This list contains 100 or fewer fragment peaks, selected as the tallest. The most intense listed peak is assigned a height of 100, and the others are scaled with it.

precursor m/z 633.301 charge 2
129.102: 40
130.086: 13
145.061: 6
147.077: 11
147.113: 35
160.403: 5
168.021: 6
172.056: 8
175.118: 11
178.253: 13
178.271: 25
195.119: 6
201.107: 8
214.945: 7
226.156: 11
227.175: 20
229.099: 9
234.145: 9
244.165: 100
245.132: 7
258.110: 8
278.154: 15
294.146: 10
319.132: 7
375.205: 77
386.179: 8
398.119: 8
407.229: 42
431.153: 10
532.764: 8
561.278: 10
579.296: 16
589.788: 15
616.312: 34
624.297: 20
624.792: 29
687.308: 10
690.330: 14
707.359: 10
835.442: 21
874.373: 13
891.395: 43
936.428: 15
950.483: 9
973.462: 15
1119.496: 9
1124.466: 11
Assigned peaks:
129.102  y1-H2O+
130.086  y1-NH3+
145.061  b2+
147.113  y1+
201.107  int PM-CO
229.099  int PM
278.154  y2+
375.205  y3+
431.153  b5+
532.764  y9++
561.278  y10++
579.296  y5+
589.788  y11++
624.297  p-H2O++
624.792  p-NH3++
687.308  b7+
690.330  y6-NH3+
707.359  y6+
835.442  y7+
874.373  b9-NH3+
891.395  b9+
950.483  y8+
1119.496  b11+
Peptide call: SGGNDKQGFPMK (almost certain)
Modifications: none; Molecular formula: C53H84N16O18S; Calculated monoisotopic mass: 1264.5870 Da; From protein: Small ribosomal subunit protein eS6 (Rps6, P62754); Residues: 53-64; Taxon: Mus musculus; Neutral mass: 1264.587 Da; Cleavage: one end was not made by the enzyme

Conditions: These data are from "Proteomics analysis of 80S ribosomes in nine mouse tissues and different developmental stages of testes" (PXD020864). Organism: Mus musculus. Conditions of this sample: material: kidney; time: adult; extract: 80S ribosome (monosome) proteins. The proteins underwent trypsin digestion. The spectra come from Orbitrap Fusion Lumos, and fragmentation was by HCD.